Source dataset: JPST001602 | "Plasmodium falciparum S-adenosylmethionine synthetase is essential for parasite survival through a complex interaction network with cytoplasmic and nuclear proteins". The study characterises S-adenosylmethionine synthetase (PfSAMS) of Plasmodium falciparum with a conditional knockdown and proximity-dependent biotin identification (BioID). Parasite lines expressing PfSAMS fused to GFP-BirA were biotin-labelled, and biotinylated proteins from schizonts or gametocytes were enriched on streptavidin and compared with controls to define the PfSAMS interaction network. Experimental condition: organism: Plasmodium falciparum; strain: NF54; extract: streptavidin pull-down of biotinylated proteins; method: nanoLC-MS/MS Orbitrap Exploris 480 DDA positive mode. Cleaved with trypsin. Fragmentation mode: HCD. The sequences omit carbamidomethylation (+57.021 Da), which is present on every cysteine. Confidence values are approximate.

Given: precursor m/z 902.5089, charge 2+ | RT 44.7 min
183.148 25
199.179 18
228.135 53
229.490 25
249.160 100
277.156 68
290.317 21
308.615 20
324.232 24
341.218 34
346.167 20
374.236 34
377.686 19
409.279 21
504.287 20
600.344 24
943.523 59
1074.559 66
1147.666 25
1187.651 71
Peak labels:
mz,ion
228.135,internal IN
249.160,a2
277.156,b2
341.218,internal LIN
374.236,y3
504.287,b4
600.344,b5-17
943.523,y8
1074.559,y9
1187.651,y10
Peptide candidates:
- YLINLIMLNNDINIK (90%)
PTMs: none | Error: +3.8 ppm | Share of listed intensity explained: 71% | Bond coverage: 6 of 14 | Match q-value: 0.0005